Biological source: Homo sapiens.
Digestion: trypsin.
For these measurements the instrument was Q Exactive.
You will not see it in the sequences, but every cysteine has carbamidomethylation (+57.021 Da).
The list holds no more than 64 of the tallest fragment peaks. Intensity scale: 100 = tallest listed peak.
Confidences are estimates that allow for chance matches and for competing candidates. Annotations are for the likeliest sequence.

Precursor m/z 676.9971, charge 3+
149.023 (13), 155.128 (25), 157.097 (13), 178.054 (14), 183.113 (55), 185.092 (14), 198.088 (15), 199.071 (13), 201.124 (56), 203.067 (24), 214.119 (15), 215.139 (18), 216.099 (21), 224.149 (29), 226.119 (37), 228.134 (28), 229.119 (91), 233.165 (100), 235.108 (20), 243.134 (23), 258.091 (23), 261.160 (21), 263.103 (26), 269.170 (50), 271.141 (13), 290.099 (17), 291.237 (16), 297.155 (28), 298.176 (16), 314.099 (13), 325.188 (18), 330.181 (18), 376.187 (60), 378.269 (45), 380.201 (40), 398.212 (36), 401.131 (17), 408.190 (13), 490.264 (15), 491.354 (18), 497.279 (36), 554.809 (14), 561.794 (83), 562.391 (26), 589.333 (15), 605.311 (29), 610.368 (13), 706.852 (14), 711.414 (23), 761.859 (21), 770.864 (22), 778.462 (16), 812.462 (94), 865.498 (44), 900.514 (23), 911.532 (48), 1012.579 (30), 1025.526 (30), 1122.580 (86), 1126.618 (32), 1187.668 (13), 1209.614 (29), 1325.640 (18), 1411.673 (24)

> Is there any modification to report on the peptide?
Yes, modified as follows: a heavy SILAC label on K17 and a heavy SILAC label on K18.

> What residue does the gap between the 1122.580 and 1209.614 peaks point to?
Here the gap is 87.034, a match for serine (S) with its residue mass of 87.032.

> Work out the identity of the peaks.
y1 (155.128), a2 (201.124), b2 (229.119), int(SDS) (290.099), y2 (291.237), b3 (376.187), y3 (378.269), y4 (491.354), y10 2+ (561.794), y5 (562.391), y11 2+ (605.311), y14-H2O 2+ (761.859), y14 2+ (770.864), y7 (778.462), y8 (865.498), y9 (1025.526), y10 (1122.580), y11 (1209.614), y13 (1411.673)

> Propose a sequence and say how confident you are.
LDFIESDSPCSSEALSK[+8.0142]K[+8.0142] - 99%

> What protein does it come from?
Eukaryotic translation initiation factor 4 gamma 3 (EIF4G3, O43432), residues 1402 to 1419.

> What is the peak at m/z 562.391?
The ion at m/z 562.391 is y5, corresponding to the last 5 residues (ALSKK), charge 1+.

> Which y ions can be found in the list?
y1, y2, y3, y4, y5, y7, y8, y9, y10, y11, y13 and y14.

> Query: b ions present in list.
b2 and b3.